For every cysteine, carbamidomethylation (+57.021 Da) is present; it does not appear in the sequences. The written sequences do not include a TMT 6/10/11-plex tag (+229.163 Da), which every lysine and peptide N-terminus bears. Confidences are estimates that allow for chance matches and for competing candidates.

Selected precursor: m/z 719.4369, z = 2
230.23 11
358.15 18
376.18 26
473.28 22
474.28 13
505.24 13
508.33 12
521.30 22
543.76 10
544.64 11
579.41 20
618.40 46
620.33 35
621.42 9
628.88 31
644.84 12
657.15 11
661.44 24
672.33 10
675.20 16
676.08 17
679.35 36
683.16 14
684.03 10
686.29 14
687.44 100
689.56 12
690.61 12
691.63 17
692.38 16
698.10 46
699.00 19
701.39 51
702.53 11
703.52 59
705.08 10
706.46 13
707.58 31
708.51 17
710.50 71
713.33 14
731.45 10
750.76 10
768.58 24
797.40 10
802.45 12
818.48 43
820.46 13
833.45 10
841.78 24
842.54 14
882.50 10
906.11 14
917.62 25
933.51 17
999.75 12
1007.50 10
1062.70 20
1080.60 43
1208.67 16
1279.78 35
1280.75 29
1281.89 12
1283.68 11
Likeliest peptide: QYVSIIEK
Confidence: 0.99
Error: -3.6 ppm | Explained intensity: 34% | From protein: Lanosterol 14-alpha demethylase (Cyp51a1, Q64654) | Position in protein: 170-177 | Species: Rattus norvegicus | Residues whose order the peaks leave open: none
Fragment ions:
230.23 11 ?
358.15 18 b1
376.18 26 y1
473.28 22 ?
474.28 13 ?
505.24 13 y2
508.33 12 ?
521.30 22 b2
543.76 10 ?
544.64 11 ?
579.41 20 ?
618.40 46 y3
620.33 35 b3
621.42 9 b3 13C
628.88 31 ?
644.84 12 ?
657.15 11 ?
661.44 24 ?
672.33 10 ?
675.20 16 ?
676.08 17 ?
679.35 36 ?
683.16 14 ?
684.03 10 ?
686.29 14 ?
687.44 100 ?
689.56 12 ?
690.61 12 ?
691.63 17 ?
692.38 16 ?
698.10 46 ?
699.00 19 ?
701.39 51 ?
702.53 11 ?
703.52 59 ?
705.08 10 ?
706.46 13 ?
707.58 31 b4
708.51 17 b4 13C
710.50 71 precursor-H2O^2
713.33 14 ?
731.45 10 y4
750.76 10 ?
768.58 24 ?
797.40 10 ?
802.45 12 b5-H2O
818.48 43 y5
820.46 13 b5
833.45 10 ?
841.78 24 ?
842.54 14 ?
882.50 10 ?
906.11 14 ?
917.62 25 y6
933.51 17 b6
999.75 12 ?
1007.50 10 ?
1062.70 20 b7 or y7-H2O
1080.60 43 y7
1208.67 16 ?
1279.78 35 ?
1280.75 29 ?
1281.89 12 ?
1283.68 11 ?

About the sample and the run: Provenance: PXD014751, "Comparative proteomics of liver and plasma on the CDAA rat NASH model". Source species: Rattus norvegicus. Experimental condition: strain: Han Wistar (RjHan:WI); time: 12 weeks on diet; diet: CDAA and CSAA animals mixed in one TMT plex. Digestion protease: trypsin. Fragmentation: CID; instrument: Orbitrap Fusion Lumos. Low-resolution MS/MS; allow 0.5 m/z on fragment masses.